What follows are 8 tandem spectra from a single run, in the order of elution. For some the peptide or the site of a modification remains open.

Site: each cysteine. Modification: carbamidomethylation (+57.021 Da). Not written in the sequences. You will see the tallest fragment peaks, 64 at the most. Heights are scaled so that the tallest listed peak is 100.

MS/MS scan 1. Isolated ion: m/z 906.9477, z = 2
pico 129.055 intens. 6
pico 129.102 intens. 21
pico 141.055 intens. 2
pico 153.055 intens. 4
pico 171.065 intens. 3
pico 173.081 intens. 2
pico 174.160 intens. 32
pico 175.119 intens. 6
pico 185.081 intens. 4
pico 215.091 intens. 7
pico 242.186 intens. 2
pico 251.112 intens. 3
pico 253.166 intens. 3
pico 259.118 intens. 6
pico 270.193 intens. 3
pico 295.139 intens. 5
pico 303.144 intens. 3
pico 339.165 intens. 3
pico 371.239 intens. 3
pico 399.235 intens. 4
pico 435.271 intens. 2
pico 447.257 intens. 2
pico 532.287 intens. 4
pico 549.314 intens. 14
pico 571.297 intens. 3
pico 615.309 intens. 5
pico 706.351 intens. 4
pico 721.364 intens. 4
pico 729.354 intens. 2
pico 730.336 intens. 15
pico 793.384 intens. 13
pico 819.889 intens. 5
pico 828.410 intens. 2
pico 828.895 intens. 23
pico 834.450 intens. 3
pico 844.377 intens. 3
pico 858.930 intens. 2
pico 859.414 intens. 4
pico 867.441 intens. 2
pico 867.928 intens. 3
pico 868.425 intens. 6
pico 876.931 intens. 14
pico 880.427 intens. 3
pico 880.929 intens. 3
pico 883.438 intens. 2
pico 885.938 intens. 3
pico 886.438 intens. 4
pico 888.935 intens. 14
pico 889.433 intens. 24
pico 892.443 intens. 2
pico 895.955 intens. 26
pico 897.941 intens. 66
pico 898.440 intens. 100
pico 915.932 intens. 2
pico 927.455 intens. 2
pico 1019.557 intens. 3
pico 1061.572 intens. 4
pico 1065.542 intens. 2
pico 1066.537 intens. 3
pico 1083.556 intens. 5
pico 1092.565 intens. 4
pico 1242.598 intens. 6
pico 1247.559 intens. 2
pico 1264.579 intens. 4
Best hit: no confident match

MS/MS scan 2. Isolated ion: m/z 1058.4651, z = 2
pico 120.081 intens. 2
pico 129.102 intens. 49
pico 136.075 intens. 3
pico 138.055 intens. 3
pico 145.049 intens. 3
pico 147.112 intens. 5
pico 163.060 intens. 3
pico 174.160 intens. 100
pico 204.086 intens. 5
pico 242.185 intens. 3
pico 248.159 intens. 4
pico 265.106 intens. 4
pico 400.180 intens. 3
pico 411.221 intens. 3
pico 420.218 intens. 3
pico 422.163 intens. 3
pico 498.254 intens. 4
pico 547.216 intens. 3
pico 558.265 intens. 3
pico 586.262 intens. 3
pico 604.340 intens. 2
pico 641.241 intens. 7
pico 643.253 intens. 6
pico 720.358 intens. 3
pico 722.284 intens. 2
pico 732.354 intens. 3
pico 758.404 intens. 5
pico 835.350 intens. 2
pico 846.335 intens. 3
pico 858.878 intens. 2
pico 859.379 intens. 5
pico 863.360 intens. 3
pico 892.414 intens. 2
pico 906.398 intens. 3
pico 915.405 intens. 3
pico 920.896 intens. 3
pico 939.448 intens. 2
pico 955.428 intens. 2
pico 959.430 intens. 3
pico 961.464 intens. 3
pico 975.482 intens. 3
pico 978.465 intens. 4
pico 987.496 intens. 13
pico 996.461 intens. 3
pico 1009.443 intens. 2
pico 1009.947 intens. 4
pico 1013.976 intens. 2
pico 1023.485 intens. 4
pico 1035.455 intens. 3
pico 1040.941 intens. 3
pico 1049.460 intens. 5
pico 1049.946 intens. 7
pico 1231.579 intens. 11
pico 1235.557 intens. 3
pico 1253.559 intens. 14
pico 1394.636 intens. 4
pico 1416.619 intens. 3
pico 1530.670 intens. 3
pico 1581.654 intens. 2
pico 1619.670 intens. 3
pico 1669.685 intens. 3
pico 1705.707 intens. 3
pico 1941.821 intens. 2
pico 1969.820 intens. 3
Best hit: GLNDWNYPVSSESFSYTK and a sodium ion in place of a proton (+21.982 Da), position not fixed by the fragments
Conf.: probable
Assignments:
y1+	147.11
y2+	248.16
y3+	411.22
y4+	498.25
y6+	732.35
y11+	1253.56
y12+	1416.62
y13+	1530.67
y14++	858.88
b4+	400.18
b5+	586.26
b7+	863.36
b15+	1705.71
b17+	1969.82
y1-H2O+	129.10
y11-H2O+	1235.56
b7-NH3+	846.34
a5+	558.27
a17+	1941.82
parent-H2O++	1049.46
parent-NH3++	1049.95
imm(F)	120.08
imm(Y)	136.08

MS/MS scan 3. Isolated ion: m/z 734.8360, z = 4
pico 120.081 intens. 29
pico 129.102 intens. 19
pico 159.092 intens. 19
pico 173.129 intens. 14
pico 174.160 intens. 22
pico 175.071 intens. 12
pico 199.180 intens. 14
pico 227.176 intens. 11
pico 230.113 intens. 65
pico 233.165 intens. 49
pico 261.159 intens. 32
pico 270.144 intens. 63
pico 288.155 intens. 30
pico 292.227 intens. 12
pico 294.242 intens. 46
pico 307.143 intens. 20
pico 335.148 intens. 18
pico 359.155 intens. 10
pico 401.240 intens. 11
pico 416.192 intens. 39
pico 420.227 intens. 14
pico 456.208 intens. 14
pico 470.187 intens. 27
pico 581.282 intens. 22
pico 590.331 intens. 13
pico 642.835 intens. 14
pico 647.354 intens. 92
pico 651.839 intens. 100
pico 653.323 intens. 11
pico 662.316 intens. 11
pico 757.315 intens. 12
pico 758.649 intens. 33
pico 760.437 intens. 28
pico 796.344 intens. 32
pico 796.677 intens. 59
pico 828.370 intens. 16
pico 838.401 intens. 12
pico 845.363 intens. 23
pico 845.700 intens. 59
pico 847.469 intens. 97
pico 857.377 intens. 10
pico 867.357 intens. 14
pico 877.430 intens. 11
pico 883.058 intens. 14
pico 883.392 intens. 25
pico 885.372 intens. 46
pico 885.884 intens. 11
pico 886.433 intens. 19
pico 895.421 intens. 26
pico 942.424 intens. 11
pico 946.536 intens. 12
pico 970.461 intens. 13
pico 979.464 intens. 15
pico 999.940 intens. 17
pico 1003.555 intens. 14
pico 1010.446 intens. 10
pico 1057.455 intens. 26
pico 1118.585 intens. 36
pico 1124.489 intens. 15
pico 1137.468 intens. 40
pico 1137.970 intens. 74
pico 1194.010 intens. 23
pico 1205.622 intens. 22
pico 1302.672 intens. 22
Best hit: SSILFLCDDLDDKCKNDGWAGYWR isolated at M+2
Conf.: confident
Modifications: only the fixed ones
Theoretical neutral mass: 2933.3113 Da
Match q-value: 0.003
Assignments:
y4+	581.28
y6+	838.40
y7+	895.42
y8+	1010.45
y9+	1124.49
y13++	828.37
y14++	885.88
y15++	942.42
y16++	999.94
y17++	1057.46
y18++	1137.47
y18+++	758.65
y19++	1194.01
y19+++	796.34
y20+++	845.36
y21+++	883.06
b2+	175.07
b3+	288.16
b4+	401.24
b3-H2O+	270.14
internal-DDK	359.16
imm(F)	120.08
imm(W)	159.09
y19+++ iso1	796.68
y20+++ iso1	845.70
y21+++ iso1	883.39
y18++ iso1	1137.97

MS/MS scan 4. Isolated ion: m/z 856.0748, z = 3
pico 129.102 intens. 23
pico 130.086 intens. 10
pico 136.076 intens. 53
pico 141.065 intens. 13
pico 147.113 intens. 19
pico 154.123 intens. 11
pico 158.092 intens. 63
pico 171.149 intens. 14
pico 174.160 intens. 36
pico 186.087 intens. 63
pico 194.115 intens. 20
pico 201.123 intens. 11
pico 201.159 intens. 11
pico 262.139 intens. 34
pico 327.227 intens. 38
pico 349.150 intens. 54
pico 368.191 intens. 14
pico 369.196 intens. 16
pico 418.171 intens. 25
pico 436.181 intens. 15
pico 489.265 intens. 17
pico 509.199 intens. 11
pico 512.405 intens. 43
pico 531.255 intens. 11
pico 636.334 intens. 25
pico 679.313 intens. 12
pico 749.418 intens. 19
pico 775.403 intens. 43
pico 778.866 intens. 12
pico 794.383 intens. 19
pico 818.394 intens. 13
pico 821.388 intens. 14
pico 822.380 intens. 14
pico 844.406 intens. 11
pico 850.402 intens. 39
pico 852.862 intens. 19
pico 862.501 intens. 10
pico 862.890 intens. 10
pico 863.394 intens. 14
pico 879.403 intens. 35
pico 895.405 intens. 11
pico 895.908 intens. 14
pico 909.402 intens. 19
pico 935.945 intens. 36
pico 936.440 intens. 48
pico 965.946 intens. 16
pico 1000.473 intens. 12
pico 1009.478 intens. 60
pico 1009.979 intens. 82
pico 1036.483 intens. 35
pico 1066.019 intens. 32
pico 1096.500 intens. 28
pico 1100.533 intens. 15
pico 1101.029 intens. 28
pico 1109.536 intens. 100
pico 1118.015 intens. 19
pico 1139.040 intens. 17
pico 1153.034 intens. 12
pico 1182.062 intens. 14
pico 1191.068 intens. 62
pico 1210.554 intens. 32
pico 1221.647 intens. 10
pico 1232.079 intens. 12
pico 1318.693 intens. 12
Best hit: NAYSLFLNSPEASSGQIIFGGIDK and a calcium ion in place of two protons (+37.947 Da), position not fixed by the fragments
Conf.: probable
Assignments:
y1+	147.11
y2+	262.14
y5+	489.27
y6+	636.33
y7+	749.42
y8+	862.50
y12+	1221.65
y15++	778.87
y16++	822.38
y17++	879.40
y18++	935.95
y19++	1009.48
y20++	1066.02
y21++	1109.54
y22++	1191.07
y22+++	794.38
b2+	186.09
b3+	349.15
b4+	436.18
y1-H2O+	129.10
y1-NH3+	130.09
y19-H2O++	1000.47
y21-H2O++	1100.53
y21-NH3++	1101.03
y22-H2O++	1182.06
b4-H2O+	418.17
b5-H2O+	531.26
b6-NH3+	679.31
a2+	158.09
parent-NH3+++	850.40
internal-SL	201.12
imm(Y)	136.08
y18++ iso1	936.44
y19++ iso1	1009.98

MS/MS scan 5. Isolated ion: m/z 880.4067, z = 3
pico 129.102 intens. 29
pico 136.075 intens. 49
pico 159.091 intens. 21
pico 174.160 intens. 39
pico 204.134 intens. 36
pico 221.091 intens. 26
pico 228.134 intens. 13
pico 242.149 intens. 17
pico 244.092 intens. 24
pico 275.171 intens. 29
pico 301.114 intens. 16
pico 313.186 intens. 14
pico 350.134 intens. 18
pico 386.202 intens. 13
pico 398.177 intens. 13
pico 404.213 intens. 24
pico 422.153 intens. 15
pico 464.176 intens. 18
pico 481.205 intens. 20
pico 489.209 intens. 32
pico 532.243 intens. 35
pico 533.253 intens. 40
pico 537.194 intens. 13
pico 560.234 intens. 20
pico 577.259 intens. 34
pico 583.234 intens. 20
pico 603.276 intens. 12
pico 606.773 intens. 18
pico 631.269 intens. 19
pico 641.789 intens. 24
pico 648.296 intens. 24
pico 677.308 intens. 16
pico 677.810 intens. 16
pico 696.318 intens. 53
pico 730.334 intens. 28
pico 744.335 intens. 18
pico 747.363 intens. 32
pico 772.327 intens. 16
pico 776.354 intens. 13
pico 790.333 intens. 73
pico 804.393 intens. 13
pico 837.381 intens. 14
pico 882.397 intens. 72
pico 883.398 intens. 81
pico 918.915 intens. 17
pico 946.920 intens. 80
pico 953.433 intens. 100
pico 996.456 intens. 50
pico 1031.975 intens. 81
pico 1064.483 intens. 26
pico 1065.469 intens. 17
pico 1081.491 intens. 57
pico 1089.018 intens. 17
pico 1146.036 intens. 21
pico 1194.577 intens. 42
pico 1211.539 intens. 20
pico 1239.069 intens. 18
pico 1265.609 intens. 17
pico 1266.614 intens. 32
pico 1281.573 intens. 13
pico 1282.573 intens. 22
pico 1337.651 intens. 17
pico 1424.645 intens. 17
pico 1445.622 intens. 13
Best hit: YGENLAVGYADGAAALQAWYEEAGK with a sodium ion in place of a proton (+21.982 Da); the site is not settled
Conf.: probable
Assignments:
y2+	204.13
y3+	275.17
y4+	404.21
y5+	533.25
y6+	696.32
y7+	882.40
y8+	953.43
y9+	1081.49
y10+	1194.58
y11+	1265.61
y18++	946.92
y19++	996.46
y20++	1031.98
b2+	221.09
b3+	350.13
b4+	464.18
b5+	577.26
b6+	648.30
b7+	747.36
b8+	804.39
b15+	1445.62
y1-H2O+	129.10
y4-H2O+	386.20
y9-H2O++	532.24
b5-NH3+	560.23
b6-NH3+	631.27
b7-NH3+	730.33
internal-NL	228.13
internal-LQ	242.15
internal-EN	244.09
internal-GEN	301.11
internal-ALQ	313.19
internal-YEE	422.15
imm(Y)	136.08
imm(W)	159.09
y7+ iso1	883.40

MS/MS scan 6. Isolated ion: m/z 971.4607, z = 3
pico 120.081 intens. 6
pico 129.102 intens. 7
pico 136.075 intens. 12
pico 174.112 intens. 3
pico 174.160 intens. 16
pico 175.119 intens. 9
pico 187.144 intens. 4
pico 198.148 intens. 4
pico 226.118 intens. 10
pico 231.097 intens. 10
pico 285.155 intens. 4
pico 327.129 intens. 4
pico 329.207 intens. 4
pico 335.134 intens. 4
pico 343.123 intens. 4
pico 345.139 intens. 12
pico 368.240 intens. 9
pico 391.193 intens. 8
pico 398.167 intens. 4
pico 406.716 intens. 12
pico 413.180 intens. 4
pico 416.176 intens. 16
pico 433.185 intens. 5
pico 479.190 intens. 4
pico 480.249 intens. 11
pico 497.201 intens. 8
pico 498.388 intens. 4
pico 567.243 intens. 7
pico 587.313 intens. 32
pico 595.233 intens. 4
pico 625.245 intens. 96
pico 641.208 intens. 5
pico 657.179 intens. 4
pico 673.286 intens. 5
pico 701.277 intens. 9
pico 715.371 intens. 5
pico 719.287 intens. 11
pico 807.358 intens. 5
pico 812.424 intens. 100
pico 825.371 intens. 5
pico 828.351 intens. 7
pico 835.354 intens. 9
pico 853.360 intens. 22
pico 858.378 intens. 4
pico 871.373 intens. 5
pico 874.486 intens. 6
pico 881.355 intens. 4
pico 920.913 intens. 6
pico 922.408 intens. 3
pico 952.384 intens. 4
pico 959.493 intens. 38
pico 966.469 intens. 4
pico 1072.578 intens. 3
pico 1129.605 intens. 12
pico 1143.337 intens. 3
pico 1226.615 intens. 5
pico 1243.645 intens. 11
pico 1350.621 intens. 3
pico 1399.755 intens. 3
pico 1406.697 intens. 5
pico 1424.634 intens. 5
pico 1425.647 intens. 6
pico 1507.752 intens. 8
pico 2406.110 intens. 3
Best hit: TENAPEWSFQ[+0.9840]TLTYNGLFPQPVTDR
Conf.: probable
Modifications: deamidation on Q10
Theoretical neutral mass: 2911.3665 Da
Mass error: -2.1 ppm
Assignments:
y1+	175.12
y3+	391.19
y5+	587.31
y6+	715.37
y7+	812.42
y7++	406.72
y8+	959.49
y8++	480.25
y9+	1072.58
y10+	1129.61
y11+	1243.65
y12+	1406.70
y13+	1507.75
b2+	231.10
b3+	345.14
b4+	416.18
b7+	828.35
y5-H2O++	285.16
y11-NH3+	1226.62
b3-H2O+	327.13
b4-H2O+	398.17
b6-NH3+	625.25
internal-PQ	226.12
internal-YNG	335.13
internal-PEW	413.18
imm(F)	120.08
imm(Y)	136.08

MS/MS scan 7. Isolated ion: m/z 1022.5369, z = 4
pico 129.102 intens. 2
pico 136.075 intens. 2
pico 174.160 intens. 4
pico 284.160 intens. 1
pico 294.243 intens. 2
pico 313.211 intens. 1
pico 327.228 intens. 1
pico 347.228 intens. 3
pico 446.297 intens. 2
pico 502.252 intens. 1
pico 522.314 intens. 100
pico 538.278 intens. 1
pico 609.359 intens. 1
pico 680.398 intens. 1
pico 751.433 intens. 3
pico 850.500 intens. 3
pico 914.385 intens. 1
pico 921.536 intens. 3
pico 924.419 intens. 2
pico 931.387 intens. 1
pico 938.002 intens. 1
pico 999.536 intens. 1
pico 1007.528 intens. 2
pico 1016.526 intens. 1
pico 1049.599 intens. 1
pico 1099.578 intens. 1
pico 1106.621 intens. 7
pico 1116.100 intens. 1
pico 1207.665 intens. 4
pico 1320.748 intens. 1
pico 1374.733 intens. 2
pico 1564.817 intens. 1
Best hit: LSTAEIEAALIEHPIVGESAVVGYADELTGQAVAAYVSLK isolated at M+2
Conf.: probable
Modifications: none
Theoretical neutral mass: 4084.1256 Da
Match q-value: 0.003
Assignments:
y3+	347.23
y4+	446.30
y5+	609.36
y6+	680.40
y7+	751.43
y8+	850.50
y9+	921.54
y10+	1049.60
y11+	1106.62
y12+	1207.67
y13+	1320.75
y15+	1564.82
b5+	502.25
b10+	999.54
b20++	1016.53
y1-H2O+	129.10
b3-H2O+	284.16
b20-H2O++	1007.53
imm(Y)	136.08

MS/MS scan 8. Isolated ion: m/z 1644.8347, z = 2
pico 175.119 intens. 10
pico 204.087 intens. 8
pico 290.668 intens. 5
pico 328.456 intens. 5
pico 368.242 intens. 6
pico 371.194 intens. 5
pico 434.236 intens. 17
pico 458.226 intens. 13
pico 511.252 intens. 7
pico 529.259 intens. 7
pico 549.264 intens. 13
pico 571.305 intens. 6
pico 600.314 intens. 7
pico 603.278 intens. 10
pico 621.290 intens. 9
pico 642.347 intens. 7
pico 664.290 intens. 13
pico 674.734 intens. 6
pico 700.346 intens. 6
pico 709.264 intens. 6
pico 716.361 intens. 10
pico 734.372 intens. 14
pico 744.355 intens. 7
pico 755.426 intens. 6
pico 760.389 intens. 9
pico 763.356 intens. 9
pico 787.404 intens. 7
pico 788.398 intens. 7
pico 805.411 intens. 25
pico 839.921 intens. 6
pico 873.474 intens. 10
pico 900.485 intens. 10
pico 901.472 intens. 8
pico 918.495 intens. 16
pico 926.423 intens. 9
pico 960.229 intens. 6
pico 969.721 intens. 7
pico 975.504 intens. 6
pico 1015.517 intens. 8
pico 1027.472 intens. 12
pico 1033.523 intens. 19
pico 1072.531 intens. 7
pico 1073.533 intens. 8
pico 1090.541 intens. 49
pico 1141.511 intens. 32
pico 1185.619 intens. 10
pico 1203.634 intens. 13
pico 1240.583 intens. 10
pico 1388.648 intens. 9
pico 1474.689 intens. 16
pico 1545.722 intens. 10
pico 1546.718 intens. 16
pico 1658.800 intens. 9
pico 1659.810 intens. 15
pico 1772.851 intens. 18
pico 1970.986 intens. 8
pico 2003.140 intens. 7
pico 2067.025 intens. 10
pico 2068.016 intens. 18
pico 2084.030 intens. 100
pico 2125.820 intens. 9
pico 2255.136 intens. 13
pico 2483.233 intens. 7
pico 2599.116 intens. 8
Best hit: YLSQELALDGIPTLNLASFVNTYVDDTSAR isolated at M+2
Conf.: confident
Modifications: none
Theoretical neutral mass: 3285.6405 Da
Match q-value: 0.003
Assignments:
y1+	175.12
y4+	434.24
y5+	549.26
y6+	664.29
y7+	763.36
y8+	926.42
y9+	1027.47
y10+	1141.51
y11+	1240.58
y13+	1474.69
y14+	1545.72
y15+	1658.80
y16+	1772.85
y19+	2084.03
b5+	621.29
b6+	734.37
b7+	805.41
b8+	918.50
b9+	1033.52
b10+	1090.54
b11+	1203.63
b5-H2O+	603.28
b6-H2O+	716.36
b7-H2O+	787.40
b8-H2O+	900.49
b8-NH3+	901.47
b9-H2O+	1015.52
b10-H2O+	1072.53
b11-H2O+	1185.62
internal-QEL	371.19
internal-LSQE	458.23
b10-H2O+ iso1	1073.53
y14+ iso1	1546.72
y15+ iso1	1659.81

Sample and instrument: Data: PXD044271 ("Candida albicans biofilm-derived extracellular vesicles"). Sample: Candida albicans. Proteomic identification of proteins carried by extracellular vesicles isolated from 48-h biofilms of Candida albicans, used to study the vesicles' roles in caspofungin tolerance, biofilm detachment and proteolytic activity. The deposited run covers vesicles from strain SC5314. Proteolytic enzyme: trypsin. The instrument was Q Exactive HF.